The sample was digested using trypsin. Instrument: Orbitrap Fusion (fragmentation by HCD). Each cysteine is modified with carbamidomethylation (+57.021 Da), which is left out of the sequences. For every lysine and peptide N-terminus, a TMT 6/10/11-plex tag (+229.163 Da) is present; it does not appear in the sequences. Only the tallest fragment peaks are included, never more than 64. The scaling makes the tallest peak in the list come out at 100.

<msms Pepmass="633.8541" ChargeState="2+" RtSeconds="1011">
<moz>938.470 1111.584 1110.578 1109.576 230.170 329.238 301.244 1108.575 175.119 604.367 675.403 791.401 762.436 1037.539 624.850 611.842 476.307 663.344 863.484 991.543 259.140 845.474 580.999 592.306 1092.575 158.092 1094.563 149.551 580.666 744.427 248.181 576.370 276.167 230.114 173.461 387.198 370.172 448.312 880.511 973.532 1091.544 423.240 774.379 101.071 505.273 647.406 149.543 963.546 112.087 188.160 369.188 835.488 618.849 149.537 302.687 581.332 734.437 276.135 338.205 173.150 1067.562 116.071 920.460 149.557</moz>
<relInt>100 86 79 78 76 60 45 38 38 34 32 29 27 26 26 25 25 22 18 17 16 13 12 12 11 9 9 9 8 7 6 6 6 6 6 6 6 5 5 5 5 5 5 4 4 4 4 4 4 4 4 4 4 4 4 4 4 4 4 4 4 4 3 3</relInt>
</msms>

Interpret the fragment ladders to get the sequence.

Given a precursor m/z of 633.8541 and a charge of 2+, the neutral mass equals 1265.694 Da.

y series from the C-terminal end, starting value H2O + H+ (19.018):
y1 175.119: +156.101 = R
y2 276.167: +101.048 = T
y4 505.273: +229.106 = a gap that may be Q + T (this step gives no order)
y5 592.306: +87.033 = S
y6 663.344: +71.038 = A
y7 791.401: +128.057 = Q
y8 938.470: +147.069 = F
From: last y ion; to: whole peptide (MH+); difference: 328.23 = V with the terminal +229.16

The b-ion series, read from the N-terminus, with a start of 1.007 (one proton):
b1 329.238: +328.231 = V with the terminal +229.16
b2 476.307: +147.069 = F
b3 604.367: +128.060 = Q
b4 675.403: +71.036 = A
b5 762.436: +87.033 = S
b6 863.484: +101.048 = T
b7 991.543: +128.059 = Q
From: last b ion; to: whole peptide (MH+ - H2O); difference: 257.15 = a gap that may be R + T (this step gives no order)

We match the spectrum to VFQASTQTR, calculated mass 1265.693 Da.

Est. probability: 0.99
Fragment assignments: 101.071 Imm-Q, 112.087 Imm-R-NH3, 158.092 y1-NH3+, 175.119 y1+, 230.114 internal TQ, 230.170 intact tag, 259.140 y2-NH3+, 276.135 internal FQ, 276.167 y2+, 301.244 a1+, 329.238 b1+, 387.198 y3-NH3+, 448.312 a2+, 476.307 b2+, 505.273 y4+, 576.370 a3+, 592.306 y5+, 604.367 b3+, 624.850 precursor-H2O++, 647.406 a4+, 663.344 y6+, 675.403 b4+, 734.437 a5+, 744.427 b5-H2O+, 762.436 b5+, 774.379 y7-NH3+, 791.401 y7+, 835.488 a6+, 845.474 b6-H2O+, 863.484 b6+, 920.460 y8-H2O+, 938.470 y8+, 963.546 a7+, 973.532 b7-H2O+, 991.543 b7+